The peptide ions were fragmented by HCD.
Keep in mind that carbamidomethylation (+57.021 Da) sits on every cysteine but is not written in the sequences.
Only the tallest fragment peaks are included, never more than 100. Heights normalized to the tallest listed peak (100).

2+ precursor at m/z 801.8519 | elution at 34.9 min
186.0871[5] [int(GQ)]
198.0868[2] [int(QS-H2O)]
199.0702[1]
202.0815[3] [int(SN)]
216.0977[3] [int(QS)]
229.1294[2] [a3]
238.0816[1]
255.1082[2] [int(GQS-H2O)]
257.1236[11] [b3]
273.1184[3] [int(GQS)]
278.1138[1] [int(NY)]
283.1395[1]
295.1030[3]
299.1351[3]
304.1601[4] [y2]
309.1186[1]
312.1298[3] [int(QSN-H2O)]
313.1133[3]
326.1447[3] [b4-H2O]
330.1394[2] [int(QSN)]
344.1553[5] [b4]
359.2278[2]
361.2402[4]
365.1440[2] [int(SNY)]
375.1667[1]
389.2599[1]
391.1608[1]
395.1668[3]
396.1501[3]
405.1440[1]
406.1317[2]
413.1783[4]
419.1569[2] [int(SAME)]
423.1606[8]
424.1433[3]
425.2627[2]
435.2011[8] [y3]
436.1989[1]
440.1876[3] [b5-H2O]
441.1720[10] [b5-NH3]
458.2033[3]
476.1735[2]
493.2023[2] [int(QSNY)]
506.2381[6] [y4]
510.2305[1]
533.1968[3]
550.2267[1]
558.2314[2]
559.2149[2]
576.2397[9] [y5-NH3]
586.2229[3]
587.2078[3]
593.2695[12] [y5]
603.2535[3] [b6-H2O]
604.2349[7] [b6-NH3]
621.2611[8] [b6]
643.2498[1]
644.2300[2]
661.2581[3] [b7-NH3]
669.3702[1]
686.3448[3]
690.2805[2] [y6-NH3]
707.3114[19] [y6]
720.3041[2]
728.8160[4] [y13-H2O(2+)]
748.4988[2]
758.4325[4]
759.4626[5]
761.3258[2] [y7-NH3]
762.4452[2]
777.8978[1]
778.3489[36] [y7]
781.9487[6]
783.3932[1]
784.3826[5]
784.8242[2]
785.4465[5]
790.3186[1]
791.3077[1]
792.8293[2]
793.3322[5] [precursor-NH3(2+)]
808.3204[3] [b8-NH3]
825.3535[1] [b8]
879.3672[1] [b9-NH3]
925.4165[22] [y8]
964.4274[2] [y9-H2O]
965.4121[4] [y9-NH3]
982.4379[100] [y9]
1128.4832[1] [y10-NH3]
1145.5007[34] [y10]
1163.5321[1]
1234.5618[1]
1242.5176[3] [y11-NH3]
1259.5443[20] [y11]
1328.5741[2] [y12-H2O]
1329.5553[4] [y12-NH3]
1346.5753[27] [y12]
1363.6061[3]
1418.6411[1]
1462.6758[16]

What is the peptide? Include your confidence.
1) AGQSNYGFANSAMER (secure)

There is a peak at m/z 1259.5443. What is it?
m/z 1259.5443 is due to y11, that is, the last 11 residues (NYGFANSAMER), charge 1+.

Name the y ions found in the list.
y2, y3, y4, y5, y6, y7, y8, y9, y10, y11 and y12.

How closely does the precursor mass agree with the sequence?
The mass error is 0.0 ppm, as the calculated m/z is 801.8519.